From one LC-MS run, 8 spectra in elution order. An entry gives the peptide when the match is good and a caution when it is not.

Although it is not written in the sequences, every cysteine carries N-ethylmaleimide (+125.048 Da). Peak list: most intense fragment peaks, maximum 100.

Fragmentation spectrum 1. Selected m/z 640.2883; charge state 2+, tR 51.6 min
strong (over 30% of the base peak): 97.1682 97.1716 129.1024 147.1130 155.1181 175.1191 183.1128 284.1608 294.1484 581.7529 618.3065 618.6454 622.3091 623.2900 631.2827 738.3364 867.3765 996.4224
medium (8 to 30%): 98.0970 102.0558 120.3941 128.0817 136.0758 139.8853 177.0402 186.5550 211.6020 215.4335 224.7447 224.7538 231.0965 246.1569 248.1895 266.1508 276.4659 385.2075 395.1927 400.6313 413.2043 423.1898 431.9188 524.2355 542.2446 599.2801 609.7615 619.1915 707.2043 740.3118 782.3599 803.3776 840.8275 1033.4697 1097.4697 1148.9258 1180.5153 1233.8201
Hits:
1. [+26.0157]-VGTEESEVEM[+15.9949]K [0.80]
Observed mass: 1278.562 Da
Peak assignments: b2 at 183.1128 | p-H2O 2+ at 631.2827 | y7 at 867.3765 | y8 at 996.4224 | y1-H2O at 129.1024 | y6 at 738.3364 | a2 at 155.1181 | y2 at 294.1484 | y1 at 147.1130 | b3 at 284.1608 | b4 at 413.2043 | b4-H2O at 395.1927 | y9 at 1097.4697 | a1 at 98.0970 | b7-H2O at 740.3118 | b5-H2O at 524.2355 | y7-CH4SO at 803.3776 | b3-H2O at 266.1508 | b5 at 542.2446 | y9-CH4SO at 1033.4697 | y3 at 423.1898 | a4 at 385.2075 | imm. E at 102.0558 | internal-TE at 231.0965

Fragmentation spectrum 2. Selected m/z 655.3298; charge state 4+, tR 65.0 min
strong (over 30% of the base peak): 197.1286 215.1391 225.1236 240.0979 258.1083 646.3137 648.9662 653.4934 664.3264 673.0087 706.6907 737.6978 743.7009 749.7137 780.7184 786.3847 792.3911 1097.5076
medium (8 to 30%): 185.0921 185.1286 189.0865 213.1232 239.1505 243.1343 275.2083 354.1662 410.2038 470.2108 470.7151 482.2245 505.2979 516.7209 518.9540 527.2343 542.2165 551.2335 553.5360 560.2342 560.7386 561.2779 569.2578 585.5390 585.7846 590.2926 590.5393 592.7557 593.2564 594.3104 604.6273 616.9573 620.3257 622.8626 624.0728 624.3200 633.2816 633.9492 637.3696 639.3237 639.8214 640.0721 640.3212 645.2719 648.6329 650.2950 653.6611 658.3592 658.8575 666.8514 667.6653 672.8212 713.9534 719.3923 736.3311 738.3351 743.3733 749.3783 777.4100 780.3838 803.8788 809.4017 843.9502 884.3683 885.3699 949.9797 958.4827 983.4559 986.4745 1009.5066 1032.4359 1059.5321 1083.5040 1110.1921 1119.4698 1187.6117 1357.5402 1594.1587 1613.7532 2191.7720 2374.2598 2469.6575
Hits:
1. EIEQTTNDDQKKPEEIVDTEKK as its M+1 isotope [0.99]
Formula: C109H181N29O45 | Bond coverage: 12 of 21 | From protein: Short stop, isoform H (shot, A1Z9J3) | Location: 3350-3371 | Observed mass: 2617.290 Da (M+1 peak) | Order not fixed by the main ion series: E1-I2, N7-D8, D9-K11, P13-I16, T19-E20
Peak assignments: a2 at 215.1391 | y18 3+ at 706.6907 | y20 3+ at 792.3911 | y19 3+ isotope at 749.7137 | y17 3+ at 673.0087 | b2-H2O at 225.1236 | y19 3+ at 749.3783 | b3-H2O at 354.1662 | y16 3+ at 639.3237 | y5 at 620.3257 | b2 at 243.1343 | y2 at 275.2083 | y10 at 1187.6117 | y11 2+ isotope at 658.8575 | y14 2+ at 843.9502 | y10 2+ at 594.3104 | y11 2+ at 658.3592 | y16 2+ at 958.4827 | y18 2+ at 1059.5321 | y4 at 505.2979 | y6 at 719.3923 | y16-NH3 2+ at 949.9797 | b4-H2O at 482.2245

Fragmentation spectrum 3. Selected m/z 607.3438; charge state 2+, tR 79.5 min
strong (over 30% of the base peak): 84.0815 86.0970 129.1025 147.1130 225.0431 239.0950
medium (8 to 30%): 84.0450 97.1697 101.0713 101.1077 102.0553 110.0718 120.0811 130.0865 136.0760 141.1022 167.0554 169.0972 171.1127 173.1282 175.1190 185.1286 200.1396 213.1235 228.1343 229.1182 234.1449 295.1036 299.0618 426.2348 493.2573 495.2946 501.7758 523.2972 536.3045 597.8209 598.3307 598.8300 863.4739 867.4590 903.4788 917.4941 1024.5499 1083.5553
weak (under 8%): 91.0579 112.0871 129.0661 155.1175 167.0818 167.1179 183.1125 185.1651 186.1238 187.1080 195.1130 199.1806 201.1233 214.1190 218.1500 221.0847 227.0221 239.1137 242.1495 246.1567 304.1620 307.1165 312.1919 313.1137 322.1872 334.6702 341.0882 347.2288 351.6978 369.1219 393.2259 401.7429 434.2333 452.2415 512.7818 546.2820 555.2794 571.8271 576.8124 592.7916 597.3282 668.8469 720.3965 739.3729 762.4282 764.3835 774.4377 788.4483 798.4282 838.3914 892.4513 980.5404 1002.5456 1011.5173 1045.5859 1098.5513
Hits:
1. [+26.0157]-AAKEELQALSK [0.55]
Observed mass: 1212.673 Da
Peak assignments: y1-H2O at 129.1025 | imm. K-NH3 at 84.0815 | imm. L/I at 86.0970 | y1 at 147.1130 | p-NH3 2+ at 598.8300 | y9 2+ at 523.2972 | y2 at 234.1449 | y8 at 917.4941 | a2 at 141.1022 | b2 at 169.0972 | imm. E-H2O at 84.0450 | imm. E at 102.0553 | y1-NH3 at 130.0865 | b4 at 426.2348 | imm. Q at 101.0713 | imm. K at 101.1077 | b8 at 867.4590 | y9 at 1045.5859 | b9 at 980.5404 | b8 2+ at 434.2333 | y7 at 788.4483 | y3 at 347.2288 | b5 at 555.2794

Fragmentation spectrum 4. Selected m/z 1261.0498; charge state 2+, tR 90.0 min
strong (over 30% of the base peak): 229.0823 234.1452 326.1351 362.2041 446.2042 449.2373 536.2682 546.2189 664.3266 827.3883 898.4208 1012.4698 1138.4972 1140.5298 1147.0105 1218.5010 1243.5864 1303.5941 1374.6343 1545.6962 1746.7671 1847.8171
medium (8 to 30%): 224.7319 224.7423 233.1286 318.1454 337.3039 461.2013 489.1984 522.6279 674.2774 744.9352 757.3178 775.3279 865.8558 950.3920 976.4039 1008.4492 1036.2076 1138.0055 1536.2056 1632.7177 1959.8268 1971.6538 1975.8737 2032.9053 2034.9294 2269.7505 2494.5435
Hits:
1. [+26.0157]-SDPYGQTGGSGNAYQNAYQSSGASK [0.90]
Mass error: +2.4 ppm | Bond coverage: 19 of 24 | From protein: Protein lingerer (lig, Q86S05) | Location: 694-718 | Observed mass: 2520.085 Da | Order not fixed by the main ion series: S1-D2, G11-N12, G22-A23, S24-K25
Peak assignments: y23 2+ at 1147.0105 | y18 at 1746.7671 | y8 at 827.3883 | y6 at 536.2682 | y12 at 1303.5941 | y7 at 664.3266 | y10 at 1012.4698 | y19 at 1847.8171 | b13 at 1218.5010 | y13 at 1374.6343 | y23-NH3 2+ at 1138.4972 | y9 at 898.4208 | b3 at 326.1351 | y4 at 362.2041 | y5 at 449.2373 | y11 at 1140.5298 | y2 at 234.1452 | b5 at 546.2189 | internal-PYGQ at 446.2042 | b2 at 229.0823 | y15 at 1545.6962 | y21 at 2032.9053 | internal-PYG at 318.1454 | y16 at 1632.7177 | b6 at 674.2774 | b7 at 775.3279 | a4 at 461.2013 | y20 at 1975.8737 | b10 at 976.4039 | y23-H2O 2+ at 1138.0055 | b7-H2O at 757.3178 | b4 at 489.1984

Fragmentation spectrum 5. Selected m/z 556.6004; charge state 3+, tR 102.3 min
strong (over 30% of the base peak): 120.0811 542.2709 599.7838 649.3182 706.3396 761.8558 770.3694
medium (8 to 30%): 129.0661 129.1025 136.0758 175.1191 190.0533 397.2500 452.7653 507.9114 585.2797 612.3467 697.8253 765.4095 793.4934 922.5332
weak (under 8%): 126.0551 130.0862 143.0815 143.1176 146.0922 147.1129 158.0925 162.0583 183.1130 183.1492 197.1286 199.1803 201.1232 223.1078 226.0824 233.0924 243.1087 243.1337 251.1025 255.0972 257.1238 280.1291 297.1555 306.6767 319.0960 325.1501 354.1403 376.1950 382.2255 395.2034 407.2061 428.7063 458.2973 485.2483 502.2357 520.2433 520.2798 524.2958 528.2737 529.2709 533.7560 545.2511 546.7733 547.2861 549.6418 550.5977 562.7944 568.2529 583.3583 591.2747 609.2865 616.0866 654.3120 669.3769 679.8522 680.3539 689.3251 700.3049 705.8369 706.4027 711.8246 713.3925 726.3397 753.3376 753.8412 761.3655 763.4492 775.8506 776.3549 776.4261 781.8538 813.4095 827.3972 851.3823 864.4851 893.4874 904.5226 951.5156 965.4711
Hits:
1. GAQNVDNLRDW[+3.9949]YGR [0.90]
Formula: C70H106N24O24 | Mass error: -1.1 ppm | Bond coverage: 10 of 13 | From protein: Methionine--tRNA ligase, cytoplasmic (MetRS, A1ZBE9) | Location: 147-160 | Observed mass: 1666.779 Da | Order not fixed by the main ion series: G1-A2, D6-N7, Y12-G13
Peak assignments: y11 2+ at 706.3396 | y9 2+ at 599.7838 | y12-NH3 2+ at 761.8558 | y10 2+ at 649.3182 | y12 2+ at 770.3694 | y1 at 175.1191 | b2 at 129.0661 | imm. Y at 136.0758 | y4 at 585.2797 | y11-NH3 2+ at 697.8253 | y12-H2O 2+ at 761.3655 | internal-QN at 243.1087 | y9-NH3 2+ at 591.2747 | b3 at 257.1238 | y3 at 395.2034 | y6 2+ at 428.7063 | y7 2+ at 485.2483 | y5 at 700.3049 | y1-NH3 at 158.0925 | p-H2O 3+ at 550.5977 | b4-NH3 at 354.1403 | y4-NH3 at 568.2529

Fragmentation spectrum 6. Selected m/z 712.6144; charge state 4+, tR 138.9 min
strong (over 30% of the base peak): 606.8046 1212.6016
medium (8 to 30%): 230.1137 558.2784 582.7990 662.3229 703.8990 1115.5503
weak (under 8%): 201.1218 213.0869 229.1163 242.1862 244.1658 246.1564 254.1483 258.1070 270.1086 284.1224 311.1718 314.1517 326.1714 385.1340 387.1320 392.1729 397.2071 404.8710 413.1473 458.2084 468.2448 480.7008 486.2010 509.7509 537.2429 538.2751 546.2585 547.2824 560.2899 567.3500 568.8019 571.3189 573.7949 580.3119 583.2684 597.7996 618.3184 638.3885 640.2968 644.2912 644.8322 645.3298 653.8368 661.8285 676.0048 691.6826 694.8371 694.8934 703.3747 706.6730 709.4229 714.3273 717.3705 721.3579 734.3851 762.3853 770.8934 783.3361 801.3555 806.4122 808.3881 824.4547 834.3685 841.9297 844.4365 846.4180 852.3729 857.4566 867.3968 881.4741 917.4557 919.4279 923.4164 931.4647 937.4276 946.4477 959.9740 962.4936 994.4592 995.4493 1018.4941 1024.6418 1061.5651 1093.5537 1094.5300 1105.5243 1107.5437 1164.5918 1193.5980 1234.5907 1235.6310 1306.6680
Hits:
1. KLPLDAADGPDAAAVTQPPTAEHYIER as its M+1 isotope [0.99]
Formula: C125H196N34O42 | Bond coverage: 18 of 26 | From protein: Dishevelled associated activator of morphogenesis, isoform D (DAAM, M9MSM5) | Location: 393-419 | Observed mass: 2846.428 Da (M+1 peak) | Order not fixed by the main ion series: K1-L2, P3-D5, P10-D11, T16-Q17, Y24-R27
Peak assignments: y10 2+ at 606.8046 | y10 at 1212.6016 | y11-NH3 2+ at 662.3229 | y9 2+ at 558.2784 | y9 at 1115.5503 | b12 2+ at 582.7990 | internal-TQ at 230.1137 | b11 2+ at 547.2824 | y12 2+ at 721.3579 | b13 2+ at 618.3184 | y13 2+ at 770.8934 | b14 2+ at 653.8368 | y11-H2O 2+ at 661.8285 | y14 2+ at 806.4122 | b11 at 1093.5537 | b14 at 1306.6680 | b9 at 881.4741 | b8 at 824.4547 | internal-PLD at 326.1714 | b12 at 1164.5918 | y8 at 1018.4941 | b2 at 242.1862 | b5 at 567.3500 | y5 at 717.3705 | internal-DGP at 270.1086 | b13 at 1235.6310 | internal-PD at 213.0869 | b7 at 709.4229 | internal-VT at 201.1218 | b12-H2O 2+ at 573.7949 | b14-NH3 2+ at 645.3298 | y4 at 580.3119 | y10 3+ at 404.8710 | b11-H2O 2+ at 538.2751 | y10-H2O 2+ at 597.7996 | y15 2+ at 841.9297 | b6 at 638.3885 | y8 2+ at 509.7509 | internal-PLDA at 397.2071 | internal-DGPD at 385.1340 | internal-PLDAA at 468.2448 | y7 at 917.4557 | internal-PDA at 284.1224 | internal-DAA at 258.1070 | y6 at 846.4180 | b15 2+ at 703.3747 | y13-NH3 2+ at 762.3853 | b14-H2O 2+ at 644.8322

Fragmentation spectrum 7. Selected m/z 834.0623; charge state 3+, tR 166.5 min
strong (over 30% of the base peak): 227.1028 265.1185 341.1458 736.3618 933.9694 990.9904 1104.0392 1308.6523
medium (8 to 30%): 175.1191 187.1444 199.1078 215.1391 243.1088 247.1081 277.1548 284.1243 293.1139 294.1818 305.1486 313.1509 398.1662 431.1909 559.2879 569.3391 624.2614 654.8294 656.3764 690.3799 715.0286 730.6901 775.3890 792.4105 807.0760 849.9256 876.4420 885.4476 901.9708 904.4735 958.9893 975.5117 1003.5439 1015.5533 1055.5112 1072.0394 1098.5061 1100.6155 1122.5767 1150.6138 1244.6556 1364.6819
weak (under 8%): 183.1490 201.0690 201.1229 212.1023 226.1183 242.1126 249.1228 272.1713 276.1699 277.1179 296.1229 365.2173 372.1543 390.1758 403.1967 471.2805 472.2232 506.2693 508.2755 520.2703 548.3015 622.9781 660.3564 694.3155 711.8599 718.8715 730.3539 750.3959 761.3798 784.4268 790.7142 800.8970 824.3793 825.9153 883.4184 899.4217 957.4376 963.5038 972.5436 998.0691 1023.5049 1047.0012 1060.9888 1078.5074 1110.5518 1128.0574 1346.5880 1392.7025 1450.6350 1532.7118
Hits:
1. EYPENPADFKPLSQEEM[+15.9949]IAFK as its M+1 isotope [0.99]
Formula: C113H167N25O37S | Bond coverage: 14 of 20 | From protein: CCR4-NOT transcription complex subunit 4 (Cnot4, M9PB92) | Location: 58-78 | Observed mass: 2499.165 Da (M+1 peak) | Order not fixed by the main ion series: P11-L12, S13-Q14, E15-I18, F20-K21
Peak assignments: y19 3+ at 736.3618 | y16 2+ at 933.9694 | internal-PEN at 341.1458 | a2 at 265.1185 | y11 at 1308.6523 | y19 2+ at 1104.0392 | y17 2+ at 990.9904 | y11 2+ at 654.8294 | y15-H2O 2+ at 876.4420 | y16-CH4SO 2+ at 901.9708 | y13 2+ at 792.4105 | internal-PADFK at 559.2879 | y18 2+ at 1055.5112 | y11-CH4SO at 1244.6556 | b2 at 293.1139 | y19-CH4SO 2+ at 1072.0394 | internal-PENPAD at 624.2614 | y2-NH3 at 277.1548 | y2 at 294.1818 | internal-PAD at 284.1243 | y14 2+ at 849.9256 | internal-PADF at 431.1909 | y17-CH4SO 2+ at 958.9893 | y15 2+ at 885.4476 | y9 at 1098.5061 | y6-CH4SO at 690.3799 | internal-NPAD at 398.1662 | y12 2+ at 718.8715 | y2-H2O at 276.1699 | y3 at 365.2173 | y20 3+ at 790.7142 | y7 at 883.4184 | y18-NH3 2+ at 1047.0012 | b3-H2O at 372.1543

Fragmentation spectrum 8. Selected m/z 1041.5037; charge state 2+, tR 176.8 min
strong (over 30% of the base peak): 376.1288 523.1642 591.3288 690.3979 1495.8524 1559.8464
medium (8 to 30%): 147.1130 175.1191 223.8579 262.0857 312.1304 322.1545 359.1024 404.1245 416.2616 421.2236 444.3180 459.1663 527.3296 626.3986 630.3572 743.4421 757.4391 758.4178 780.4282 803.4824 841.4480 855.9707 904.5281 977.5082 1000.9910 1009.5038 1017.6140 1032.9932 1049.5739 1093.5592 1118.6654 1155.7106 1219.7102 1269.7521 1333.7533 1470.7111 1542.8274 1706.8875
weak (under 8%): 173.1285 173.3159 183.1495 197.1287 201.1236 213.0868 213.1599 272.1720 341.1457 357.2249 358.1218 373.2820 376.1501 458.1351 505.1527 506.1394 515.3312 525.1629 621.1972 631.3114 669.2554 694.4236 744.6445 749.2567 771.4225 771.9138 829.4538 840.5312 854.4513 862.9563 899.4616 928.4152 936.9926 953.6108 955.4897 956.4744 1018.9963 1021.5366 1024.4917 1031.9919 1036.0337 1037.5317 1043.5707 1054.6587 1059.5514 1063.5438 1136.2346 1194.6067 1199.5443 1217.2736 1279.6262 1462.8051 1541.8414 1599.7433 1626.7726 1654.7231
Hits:
1. MNNM[+31.9898]PENTTLTIVGLVM[+15.9949]R [0.70]
2. M[+31.9898]NNMPENTTLTIVGLVM[+15.9949]R [0.20]
From protein: Aspartyl-tRNA synthetase, mitochondrial, isoform D (AspRS-m, M9PDL2) | Location: 201-218 | Observed mass: 2080.993 Da
Peak assignments (best match): y14 at 1559.8464 | b4 at 523.1642 | y5 at 591.3288 | y14-CH4SO at 1495.8524 | y6 at 690.3979 | y1 at 175.1191 | y8 at 904.5281 | p-CH4SO 2+ at 1009.5038 | y11 at 1219.7102 | y2 at 322.1545 | y10 at 1118.6654 | y12 at 1333.7533 | y14 2+ at 780.4282 | y3 at 421.2236 | y9 at 1017.6140 | y6-CH4SO at 626.3986 | y5-CH4SO at 527.3296 | y14-NH3 at 1542.8274 | p-NH3 2+ at 1032.9932 | y7 at 803.4824 | y11-CH4SO at 1155.7106 | y12-CH4SO at 1269.7521 | b4-H2O at 505.1527 | y10-CH4SO at 1054.6587 | y14-H2O 2+ at 771.4225 | b4-NH3 at 506.1394 | y9-CH4SO at 953.6108 | internal-PEN at 341.1457 | y8-CH4SO at 840.5312 | y14-H2O at 1541.8414 | internal-IV at 213.1599 | y3-CH4SO at 357.2249 | b6 at 749.2567 | y13 at 1462.8051 | y14-NH3 2+ at 771.9138

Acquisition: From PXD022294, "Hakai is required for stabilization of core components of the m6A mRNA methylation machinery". The sample under study is from Drosophila melanogaster. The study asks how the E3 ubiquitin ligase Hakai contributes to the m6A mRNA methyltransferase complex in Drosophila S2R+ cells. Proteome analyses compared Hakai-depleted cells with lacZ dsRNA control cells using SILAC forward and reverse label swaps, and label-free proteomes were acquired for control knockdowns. The protein sample was treated with trypsin for digestion. Fragment spectra were generated by HCD and measured on Q Exactive Plus.